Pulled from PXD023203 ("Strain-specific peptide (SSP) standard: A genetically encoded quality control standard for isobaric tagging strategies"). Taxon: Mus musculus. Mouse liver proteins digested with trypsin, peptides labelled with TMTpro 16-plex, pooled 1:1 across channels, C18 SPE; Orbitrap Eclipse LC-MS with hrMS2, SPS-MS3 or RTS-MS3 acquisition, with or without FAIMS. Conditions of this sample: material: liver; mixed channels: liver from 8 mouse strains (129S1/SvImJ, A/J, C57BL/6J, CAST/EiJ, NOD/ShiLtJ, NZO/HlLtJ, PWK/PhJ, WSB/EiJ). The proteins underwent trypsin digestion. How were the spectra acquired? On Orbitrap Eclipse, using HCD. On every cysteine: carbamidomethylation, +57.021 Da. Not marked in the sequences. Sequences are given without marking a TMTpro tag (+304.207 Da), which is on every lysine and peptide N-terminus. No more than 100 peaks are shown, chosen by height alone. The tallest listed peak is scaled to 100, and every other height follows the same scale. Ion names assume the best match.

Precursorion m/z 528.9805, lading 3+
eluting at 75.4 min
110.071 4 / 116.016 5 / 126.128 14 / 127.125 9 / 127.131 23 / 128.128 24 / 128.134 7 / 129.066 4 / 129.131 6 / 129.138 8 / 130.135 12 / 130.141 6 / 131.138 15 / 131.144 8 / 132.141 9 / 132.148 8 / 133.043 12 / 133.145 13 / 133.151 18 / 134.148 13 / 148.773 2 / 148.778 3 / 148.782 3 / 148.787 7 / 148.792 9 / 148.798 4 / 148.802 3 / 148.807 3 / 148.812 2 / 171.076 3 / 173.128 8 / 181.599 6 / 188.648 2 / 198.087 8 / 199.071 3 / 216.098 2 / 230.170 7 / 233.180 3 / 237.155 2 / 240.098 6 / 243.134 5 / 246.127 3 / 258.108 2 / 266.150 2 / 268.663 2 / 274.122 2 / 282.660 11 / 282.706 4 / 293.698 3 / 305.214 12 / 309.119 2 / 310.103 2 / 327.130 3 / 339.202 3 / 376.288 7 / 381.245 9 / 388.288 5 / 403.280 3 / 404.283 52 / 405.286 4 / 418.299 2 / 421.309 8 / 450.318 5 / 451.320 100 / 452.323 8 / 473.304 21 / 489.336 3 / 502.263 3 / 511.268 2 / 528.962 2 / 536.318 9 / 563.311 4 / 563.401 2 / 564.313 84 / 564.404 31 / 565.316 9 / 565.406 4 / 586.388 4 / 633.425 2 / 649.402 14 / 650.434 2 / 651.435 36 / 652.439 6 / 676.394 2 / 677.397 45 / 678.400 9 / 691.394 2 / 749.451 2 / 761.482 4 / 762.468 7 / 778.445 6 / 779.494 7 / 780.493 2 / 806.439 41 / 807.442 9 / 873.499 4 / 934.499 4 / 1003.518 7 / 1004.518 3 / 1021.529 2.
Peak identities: 451.32 -> y1+ | 564.31 -> b2+ | 404.28 -> b1+ | 677.40 -> b3+ | 806.44 -> b4+ | 651.44 -> y3+ | 564.40 -> y2+ | 128.13 -> reporter | 127.13 -> reporter | 133.15 -> reporter | 131.14 -> reporter | 126.13 -> reporter | 649.40 -> a3+ | 133.15 -> reporter | 134.15 -> reporter | 305.21 -> cleaved tag | 133.04 -> immonium C(cam) | 130.14 -> reporter | 132.14 -> reporter | 565.32 -> b2+ isotope | 807.44 -> b4+ isotope | 381.25 -> y4-H2O++ | 127.13 -> reporter | 536.32 -> a2+ | 678.40 -> b3+ isotope | 131.14 -> reporter | 452.32 -> y1+ isotope | 129.14 -> reporter | 132.15 -> reporter | 198.09 -> int QS-H2O | 376.29 -> a1+ | 779.49 -> y4+ | 128.13 -> reporter | 1003.52 -> b6-H2O+ | 762.47 -> y4-NH3+ | 240.10 -> int EQ-H2O | 130.14 -> reporter | 778.45 -> a4+ | 129.13 -> reporter | 652.44 -> y3+ isotope | 243.13 -> int LE | 405.29 -> b1+ isotope | 565.41 -> y2+ isotope | 282.71 -> y2++ | 761.48 -> y4-H2O+ | 934.50 -> b5+ | 246.13 -> int CL-CO | 1004.52 -> b6-H2O+ isotope | 633.43 -> y3-H2O+ | 1021.53 -> b6+ | 216.10 -> int QS | 258.11 -> int EQ | 780.49 -> y4+ isotope | 274.12 -> int CL
Candidate peptides:
#1 VCLEQSLK | high
Mods: only the fixed ones
Monoisotopic mass: 1583.9202 Da
Mass error: -0.3 ppm
Residues the ladder does not order: none